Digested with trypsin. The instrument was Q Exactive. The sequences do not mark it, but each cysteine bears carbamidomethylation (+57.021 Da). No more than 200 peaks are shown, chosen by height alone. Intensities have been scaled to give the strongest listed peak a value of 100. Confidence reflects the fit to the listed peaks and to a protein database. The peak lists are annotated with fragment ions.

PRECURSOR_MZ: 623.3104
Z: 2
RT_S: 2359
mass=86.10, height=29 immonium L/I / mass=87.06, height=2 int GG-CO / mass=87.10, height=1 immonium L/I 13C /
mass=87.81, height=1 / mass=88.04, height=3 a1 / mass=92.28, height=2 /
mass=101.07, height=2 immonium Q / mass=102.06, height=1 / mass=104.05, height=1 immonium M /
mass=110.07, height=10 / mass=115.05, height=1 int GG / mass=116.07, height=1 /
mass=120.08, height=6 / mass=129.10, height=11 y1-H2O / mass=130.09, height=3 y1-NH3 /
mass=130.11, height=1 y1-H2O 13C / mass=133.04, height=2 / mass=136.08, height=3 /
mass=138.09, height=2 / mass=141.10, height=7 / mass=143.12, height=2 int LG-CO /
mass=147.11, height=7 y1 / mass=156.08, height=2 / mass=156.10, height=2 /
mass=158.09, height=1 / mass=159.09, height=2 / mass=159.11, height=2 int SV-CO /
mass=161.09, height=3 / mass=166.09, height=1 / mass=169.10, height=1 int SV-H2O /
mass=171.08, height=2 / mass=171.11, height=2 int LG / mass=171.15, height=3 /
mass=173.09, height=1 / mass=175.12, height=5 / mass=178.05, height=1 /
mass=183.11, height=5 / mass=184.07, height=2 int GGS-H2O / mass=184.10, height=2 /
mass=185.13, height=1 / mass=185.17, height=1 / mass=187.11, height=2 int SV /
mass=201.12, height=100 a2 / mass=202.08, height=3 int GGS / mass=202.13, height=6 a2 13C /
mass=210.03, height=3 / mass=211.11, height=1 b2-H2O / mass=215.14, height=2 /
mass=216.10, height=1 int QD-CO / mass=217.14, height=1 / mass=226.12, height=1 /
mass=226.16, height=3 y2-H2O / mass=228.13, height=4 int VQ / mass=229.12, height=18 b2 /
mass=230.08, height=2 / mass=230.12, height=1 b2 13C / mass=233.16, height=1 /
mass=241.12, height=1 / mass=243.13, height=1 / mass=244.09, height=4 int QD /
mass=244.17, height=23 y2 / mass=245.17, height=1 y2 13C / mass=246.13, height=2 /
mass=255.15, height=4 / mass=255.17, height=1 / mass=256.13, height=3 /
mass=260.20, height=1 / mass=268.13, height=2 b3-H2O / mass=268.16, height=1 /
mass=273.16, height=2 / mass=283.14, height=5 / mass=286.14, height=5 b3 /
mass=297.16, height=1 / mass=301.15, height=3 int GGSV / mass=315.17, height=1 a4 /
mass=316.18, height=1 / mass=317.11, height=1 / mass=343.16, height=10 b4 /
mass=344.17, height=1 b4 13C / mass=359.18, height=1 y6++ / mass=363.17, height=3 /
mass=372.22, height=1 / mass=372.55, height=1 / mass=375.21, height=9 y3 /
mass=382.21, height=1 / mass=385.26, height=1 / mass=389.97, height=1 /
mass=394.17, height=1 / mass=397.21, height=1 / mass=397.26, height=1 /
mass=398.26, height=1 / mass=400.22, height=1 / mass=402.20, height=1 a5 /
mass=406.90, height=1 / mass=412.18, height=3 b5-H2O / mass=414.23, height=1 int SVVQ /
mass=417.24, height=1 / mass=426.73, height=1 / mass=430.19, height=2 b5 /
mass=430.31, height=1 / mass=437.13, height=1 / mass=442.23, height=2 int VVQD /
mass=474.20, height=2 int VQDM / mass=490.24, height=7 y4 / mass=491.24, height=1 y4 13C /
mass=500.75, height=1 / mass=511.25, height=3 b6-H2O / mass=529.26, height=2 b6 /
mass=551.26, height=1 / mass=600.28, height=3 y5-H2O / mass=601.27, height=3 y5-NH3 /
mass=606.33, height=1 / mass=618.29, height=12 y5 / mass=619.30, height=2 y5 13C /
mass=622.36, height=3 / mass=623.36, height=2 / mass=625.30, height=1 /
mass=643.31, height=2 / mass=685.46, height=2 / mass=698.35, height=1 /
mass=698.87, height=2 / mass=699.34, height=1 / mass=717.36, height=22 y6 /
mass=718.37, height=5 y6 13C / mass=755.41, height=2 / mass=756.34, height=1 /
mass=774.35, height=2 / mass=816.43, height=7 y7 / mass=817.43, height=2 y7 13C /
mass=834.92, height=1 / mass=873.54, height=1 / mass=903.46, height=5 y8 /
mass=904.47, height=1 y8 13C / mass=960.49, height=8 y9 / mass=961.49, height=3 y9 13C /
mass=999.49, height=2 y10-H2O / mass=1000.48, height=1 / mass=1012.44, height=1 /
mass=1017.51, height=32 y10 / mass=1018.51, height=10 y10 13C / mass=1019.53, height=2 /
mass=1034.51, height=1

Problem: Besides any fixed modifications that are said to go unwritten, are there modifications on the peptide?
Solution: Nope.

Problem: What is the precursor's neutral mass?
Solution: In daltons, 1244.606, from (m/z − 1.00728) × 2.

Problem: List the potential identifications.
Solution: DLGGSVVQDMPK (confidence 99%)

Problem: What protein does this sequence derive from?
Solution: Intradiol ring-cleavage dioxygenases domain-containing protein (FUG_LOCUS211588, A0A2H3GT03, Gibberella zeae), residues 129 to 140.

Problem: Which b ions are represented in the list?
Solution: b2, b3, b4, b5 and b6.